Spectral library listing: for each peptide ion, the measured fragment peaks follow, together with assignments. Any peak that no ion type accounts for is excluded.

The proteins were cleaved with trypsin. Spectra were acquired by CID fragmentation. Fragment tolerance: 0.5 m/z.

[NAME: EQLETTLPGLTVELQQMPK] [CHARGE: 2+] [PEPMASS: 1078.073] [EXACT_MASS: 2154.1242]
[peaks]
631.3, int 2 (y5+) / 702.3, int 2 (b6+)
797.3, int 19 (b7-H2O+) / 815.3, int 28 (b7+)
816.3, int 5 (b7+ 13C) / 873.4, int 4 (y7+)
972.4, int 2 (y8+) / 973.5, int 1 (y8+ 13C)
1064.4, int 5 (b10-H2O+) / 1069.2, int 11 (parent-H2O++)
1073.4, int 8 (y9+) / 1074.5, int 1 (y9+ 13C)
1183.5, int 1 (b11+) / 1340.6, int 100 (y12+)
1341.6, int 39 (y12+ 13C) / 1453.6, int 6 (y13+)
1454.5, int 3 (y13+ 13C) / 1554.6, int 3 (y14+)
1555.6, int 1 (y14+ 13C) / 1655.7, int 4 (y15+)
1656.7, int 2 (y15+ 13C) / 1780.7, int 2 (b16+)
1781.7, int 1 (b16+ 13C) / 1893.7, int 3 (b17-H2O+)
Assignment confidence: 99%

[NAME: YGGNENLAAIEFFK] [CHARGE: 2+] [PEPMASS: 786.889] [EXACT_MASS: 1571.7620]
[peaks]
294.2, int 9 (y2+) / 441.3, int 18 (y3+)
504.3, int 11 (b5-NH3+) / 521.2, int 11 (b5+)
552.3, int 8 (y4-H2O+) / 570.4, int 81 (y4+)
571.3, int 24 (y4+ 13C) / 618.3, int 26 (b6-NH3+)
619.3, int 7 (b6-NH3+ 13C) / 683.4, int 46 (y5+)
684.5, int 13 (y5+ 13C) / 730.3, int 10 (b7-H2O+)
731.4, int 32 (b7-NH3+) / 732.5, int 16 (b7-NH3+ 13C)
748.5, int 19 (b7+) / 754.5, int 81 (y6+)
755.5, int 40 (y6+ 13C) / 777.8, int 11 (parent-H2O++)
802.5, int 16 (b8-NH3+) / 803.4, int 10 (b8-NH3+ 13C)
819.5, int 14 (b8+) / 825.5, int 100 (y7+)
826.6, int 45 (y7+ 13C) / 890.5, int 12 (b9+)
938.6, int 35 (y8+) / 939.7, int 11 (y8+ 13C)
986.6, int 21 (b10-NH3+) / 987.7, int 10 (b10-NH3+ 13C)
1003.6, int 21 (b10+) / 1004.6, int 13 (b10+ 13C)
1052.7, int 49 (y9+) / 1053.7, int 29 (y9+ 13C)
1132.7, int 10 (b11+) / 1181.8, int 15 (y10+)
1182.8, int 12 (y10+ 13C) / 1279.7, int 9 (b12+)
Assignment confidence: 99%

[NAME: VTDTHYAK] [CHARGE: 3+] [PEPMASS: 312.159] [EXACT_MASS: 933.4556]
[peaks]
173.1, int 4 (a2+) / 298.1, int 3 (b3-H2O+)
367.8, int 44 (y6++) / 381.2, int 4 (y3+)
409.4, int 7 (y7-H2O++) / 418.3, int 100 (y7++)
Assignment confidence: 99%

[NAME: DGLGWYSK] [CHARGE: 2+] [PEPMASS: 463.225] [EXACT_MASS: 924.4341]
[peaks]
173.0, int 3 (b2+) / 234.1, int 4 (y2+)
258.1, int 8 (a3+) / 268.0, int 2 (b3-H2O+)
286.1, int 17 (b3+) / 343.1, int 3 (b4+)
377.2, int 9 (y6++) / 397.2, int 15 (y3+)
454.3, int 25 (parent-H2O++) / 511.2, int 4 (b5-H2O+)
512.2, int 1 (b5-H2O+ 13C) / 529.2, int 6 (b5+)
583.3, int 12 (y4+) / 640.3, int 100 (y5+)
641.3, int 6 (y5+ 13C) / 674.3, int 3 (b6-H2O+)
692.3, int 4 (b6+) / 753.4, int 7 (y6+)
754.4, int 1 (y6+ 13C) / 779.3, int 3 (b7+)
780.4, int 1 (b7+ 13C)
Assignment confidence: 99%

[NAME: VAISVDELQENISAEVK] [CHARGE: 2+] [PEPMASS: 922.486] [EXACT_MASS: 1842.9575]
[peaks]
446.3, int 32 (y4+) / 533.4, int 82 (y5+)
696.5, int 32 (b7-H2O+) / 760.5, int 48 (y7+)
827.6, int 35 (b8+) / 837.7, int 41 (y15++)
889.6, int 93 (y8+) / 890.6, int 62 (y8+ 13C)
1017.6, int 100 (y9+) / 1130.7, int 64 (y10+)
1259.9, int 31 (y11+) / 1311.9, int 55 (b12+)
1374.8, int 97 (y12+) / 1398.8, int 30 (b13+)
1598.9, int 24 (b15+) / 1697.9, int 40 (b16+)
Assignment confidence: 99%